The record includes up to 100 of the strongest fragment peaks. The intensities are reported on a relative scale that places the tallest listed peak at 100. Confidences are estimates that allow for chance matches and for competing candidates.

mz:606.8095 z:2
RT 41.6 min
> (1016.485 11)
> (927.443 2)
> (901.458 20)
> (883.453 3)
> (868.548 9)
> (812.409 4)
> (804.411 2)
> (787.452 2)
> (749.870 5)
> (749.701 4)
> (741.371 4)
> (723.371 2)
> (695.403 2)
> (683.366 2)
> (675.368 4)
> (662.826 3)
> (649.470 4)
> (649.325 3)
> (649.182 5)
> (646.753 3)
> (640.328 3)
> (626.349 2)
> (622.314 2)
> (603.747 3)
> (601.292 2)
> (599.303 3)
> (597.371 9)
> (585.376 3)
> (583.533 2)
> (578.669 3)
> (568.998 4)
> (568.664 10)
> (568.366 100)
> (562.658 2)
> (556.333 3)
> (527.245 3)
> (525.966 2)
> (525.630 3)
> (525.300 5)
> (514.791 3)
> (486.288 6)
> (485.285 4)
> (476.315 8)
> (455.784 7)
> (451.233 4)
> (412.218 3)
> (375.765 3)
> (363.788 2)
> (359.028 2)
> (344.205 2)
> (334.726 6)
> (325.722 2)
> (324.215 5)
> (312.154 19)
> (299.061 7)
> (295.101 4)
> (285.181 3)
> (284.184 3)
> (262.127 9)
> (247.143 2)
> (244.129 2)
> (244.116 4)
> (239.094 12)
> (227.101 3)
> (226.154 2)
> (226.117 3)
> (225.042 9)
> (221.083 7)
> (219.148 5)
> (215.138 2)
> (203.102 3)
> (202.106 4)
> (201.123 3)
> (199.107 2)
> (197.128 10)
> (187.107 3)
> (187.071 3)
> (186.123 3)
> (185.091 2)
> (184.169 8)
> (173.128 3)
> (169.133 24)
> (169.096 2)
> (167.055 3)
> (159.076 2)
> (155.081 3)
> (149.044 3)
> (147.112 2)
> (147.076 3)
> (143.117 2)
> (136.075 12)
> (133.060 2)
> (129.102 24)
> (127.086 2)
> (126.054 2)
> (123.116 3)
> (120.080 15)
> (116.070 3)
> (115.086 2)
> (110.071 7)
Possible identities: {"PVDPEGKITGEA": "90%"}
Mods: none | Molecular formula: C52H85N13O20 | Calculated monoisotopic mass: 1211.6034 Da | Explained intensity: 17% | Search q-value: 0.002 | Protein: Heterogeneous nuclear ribonucleoprotein F (HNRNPF, P52597) | Organism: Homo sapiens | Order not fixed by the main ion series: P1-V2, G6-K7, I8-A12
Explained peaks: a2 at 169.133; b2 at 197.128; b3 at 312.154; y9++ at 451.233; y7 at 675.368; b7 at 723.371; y8 at 804.411; y9-H2O at 883.453; y9 at 901.458; y10 at 1016.485

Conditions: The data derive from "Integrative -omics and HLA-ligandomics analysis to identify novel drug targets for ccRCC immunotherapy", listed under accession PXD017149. Sample origin: Homo sapiens. Sample details: material: tumor tissue; clinical group: clear cell renal cell carcinoma; extract: HLA class II peptides (Tü39 and L243 immunoprecipitation). A protease was not used on the sample before the peptides were measured. MS instrument: LTQ Orbitrap | fragmentation: HCD.